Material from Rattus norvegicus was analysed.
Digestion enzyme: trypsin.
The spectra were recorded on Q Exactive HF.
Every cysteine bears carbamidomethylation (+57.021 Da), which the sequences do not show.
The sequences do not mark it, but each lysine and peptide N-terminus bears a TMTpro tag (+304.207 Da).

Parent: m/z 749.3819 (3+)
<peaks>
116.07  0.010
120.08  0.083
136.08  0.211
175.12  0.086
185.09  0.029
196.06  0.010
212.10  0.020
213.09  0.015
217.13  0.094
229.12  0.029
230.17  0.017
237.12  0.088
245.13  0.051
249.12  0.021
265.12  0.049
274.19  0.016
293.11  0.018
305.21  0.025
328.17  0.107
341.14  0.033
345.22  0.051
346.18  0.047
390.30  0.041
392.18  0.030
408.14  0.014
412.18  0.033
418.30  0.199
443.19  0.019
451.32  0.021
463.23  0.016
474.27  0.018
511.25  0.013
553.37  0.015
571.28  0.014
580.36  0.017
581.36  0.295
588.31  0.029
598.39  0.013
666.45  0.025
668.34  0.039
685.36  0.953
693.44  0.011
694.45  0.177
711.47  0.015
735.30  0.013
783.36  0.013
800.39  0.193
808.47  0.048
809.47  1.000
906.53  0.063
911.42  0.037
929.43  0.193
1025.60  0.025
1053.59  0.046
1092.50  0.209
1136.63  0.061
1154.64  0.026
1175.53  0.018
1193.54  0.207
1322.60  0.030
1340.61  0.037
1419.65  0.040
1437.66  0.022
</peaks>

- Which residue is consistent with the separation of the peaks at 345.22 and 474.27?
  The difference is 129.05, which corresponds to glutamate (E), residue mass 129.04.

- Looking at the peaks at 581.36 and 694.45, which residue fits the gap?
  The gap is 113.09, which matches leucine or isoleucine (L/I), residue mass 113.08.

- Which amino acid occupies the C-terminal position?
  It is arginine (R).

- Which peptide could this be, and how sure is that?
  IYIDPFTYEDPNEAVR [near certain]

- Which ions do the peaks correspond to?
  809.47 -> b4, 685.36 -> y6, 581.36 -> b2, 136.08 -> immonium Y, 1092.50 -> y9, 1193.54 -> y10, 418.30 -> b1, 800.39 -> y7, 929.43 -> y8, 694.45 -> b3, 328.17 -> PFT-18 internal, 217.13 -> PF-28 internal, 237.12 -> TY-28 internal, 175.12 -> y1, 120.08 -> immonium F, 906.53 -> b5, 1136.63 -> b7-18, 345.22 -> y3, 245.13 -> PF internal, 265.12 -> TY internal, 346.18 -> PFT internal, 1053.59 -> b6, 390.30 -> a1, 1419.65 -> y12-18, 668.34 -> y6-17, 911.42 -> y8-18, 1340.61 -> y11, 341.14 -> PNE internal, 412.18 -> FTY internal, 1322.60 -> y11-18, 392.18 -> y7-17^2, 229.12 -> ID internal, 588.31 -> y5, 185.09 -> DP-28 internal, 1154.64 -> b7, 305.21 -> whole tag, 666.45 -> a3, 1025.60 -> a6, 1437.66 -> y12, 249.12 -> FT internal, 212.10 -> PN internal, 293.11 -> YE internal, 474.27 -> y4, 1175.53 -> y10-18, 274.19 -> y2, 553.37 -> a2, 213.09 -> DP internal, 408.14 -> YED internal, 571.28 -> y5-17, 783.36 -> y7-17, 511.25 -> PNEAV internal

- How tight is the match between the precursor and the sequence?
  Calculated m/z 749.3815 implies an error of +0.5 ppm.